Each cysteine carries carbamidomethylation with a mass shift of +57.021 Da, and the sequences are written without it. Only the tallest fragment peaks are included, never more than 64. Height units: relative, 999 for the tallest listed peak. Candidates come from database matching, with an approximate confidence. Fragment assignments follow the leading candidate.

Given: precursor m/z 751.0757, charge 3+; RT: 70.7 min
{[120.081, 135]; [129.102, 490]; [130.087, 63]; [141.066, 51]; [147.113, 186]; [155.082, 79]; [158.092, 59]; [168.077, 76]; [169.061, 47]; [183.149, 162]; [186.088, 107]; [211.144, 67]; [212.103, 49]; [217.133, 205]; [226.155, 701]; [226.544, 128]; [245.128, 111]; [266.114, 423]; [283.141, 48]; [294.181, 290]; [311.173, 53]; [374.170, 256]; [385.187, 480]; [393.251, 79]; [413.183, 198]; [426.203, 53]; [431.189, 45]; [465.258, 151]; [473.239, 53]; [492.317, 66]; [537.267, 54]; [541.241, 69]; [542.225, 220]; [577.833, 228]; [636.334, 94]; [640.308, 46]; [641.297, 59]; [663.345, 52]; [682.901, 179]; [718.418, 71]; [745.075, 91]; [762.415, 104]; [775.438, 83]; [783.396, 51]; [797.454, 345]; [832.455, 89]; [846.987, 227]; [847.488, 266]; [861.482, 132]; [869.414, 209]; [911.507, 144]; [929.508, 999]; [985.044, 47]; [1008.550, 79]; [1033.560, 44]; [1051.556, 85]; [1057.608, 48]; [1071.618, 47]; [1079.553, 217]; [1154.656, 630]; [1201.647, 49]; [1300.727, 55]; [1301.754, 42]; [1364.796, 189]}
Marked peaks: 929.51 y9; 226.16 internal PK; 1154.66 y11; 129.10 y1-H2O; 266.11 b3-NH3; 797.45 y16^2; 294.18 y2; 847.49 y17^2 isotope; 374.17 internal PFE; 577.83 y11^2; 846.99 y17^2; 542.23 b5-NH3; 1079.55 b11-H2O; 869.41 b9-H2O; 217.13 internal PF-CO; 413.18 b4-NH3; 1364.80 y13; 147.11 y1; 682.90 y13^2; 183.15 internal PI-CO; 465.26 y9^2; 911.51 y18^2; 120.08 imm. F; 245.13 internal PF; 186.09 b2; 745.08 precursor-H2O^3; 832.46 y8; 775.44 y7; 155.08 internal GP; 393.25 y3; 168.08 b2-H2O; 718.42 y14^2; 541.24 b5-H2O; 211.14 internal PI; 492.32 y4; 130.09 y1-NH3; 158.09 a2; 641.30 b6-NH3; 537.27 internal PGPGEV; 473.24 internal PFEV; 212.10 internal GPG; 1057.61 y10; 283.14 b3; 169.06 b2-NH3; 985.04 y19^2; 640.31 b6-H2O; 431.19 internal GPFE
Best hit: QGPFEVGTAPIPKPGPGEVVFK
Probability correct: 75%
Measured neutral mass: 2250.205 Da

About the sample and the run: The sample originates from Fomitopsis pinicola. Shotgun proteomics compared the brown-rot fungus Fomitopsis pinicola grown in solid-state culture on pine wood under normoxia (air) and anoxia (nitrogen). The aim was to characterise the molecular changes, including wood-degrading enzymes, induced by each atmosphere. Digestion was done with trypsin. Recorded on Orbitrap Exploris 480.